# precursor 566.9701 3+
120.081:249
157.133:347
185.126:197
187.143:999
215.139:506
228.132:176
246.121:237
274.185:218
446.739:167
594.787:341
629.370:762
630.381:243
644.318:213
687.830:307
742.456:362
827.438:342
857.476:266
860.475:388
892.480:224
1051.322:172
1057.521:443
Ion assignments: 274.19 is y2; 629.37 is y6; 742.46 is y7; 857.48 is y8; 644.32 is y12 2+; 185.13 is b2; 157.13 is a2; 228.13 is IGG internal
Assignment: AIVQMNNADIGGQIVR (good, 90%)
PTMs: none | Theoretical neutral mass: 1697.8883 Da | Precursor mass error: +0.1 ppm | Matched intensity: 36% | Cleavages seen: 6 of 15 | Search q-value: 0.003 | Neutral mass: 1697.888 Da | Stretches of unproven order: A1-I2, V3-Q4, M5-A8, G11-I14, V15-R16

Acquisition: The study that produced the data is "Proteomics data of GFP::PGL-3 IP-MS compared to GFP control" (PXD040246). Sample organism: Caenorhabditis elegans. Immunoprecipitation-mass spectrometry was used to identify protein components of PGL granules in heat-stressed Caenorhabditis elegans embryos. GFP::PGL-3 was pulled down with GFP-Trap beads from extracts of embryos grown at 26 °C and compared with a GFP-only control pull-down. Conditions of this sample: material: embryos; treatment: heat stress (26 °C); extract: GFP-Trap immunoprecipitation. Digestion of the proteins employed trypsin. Instrument = Orbitrap Exploris 480; fragmentation = HCD.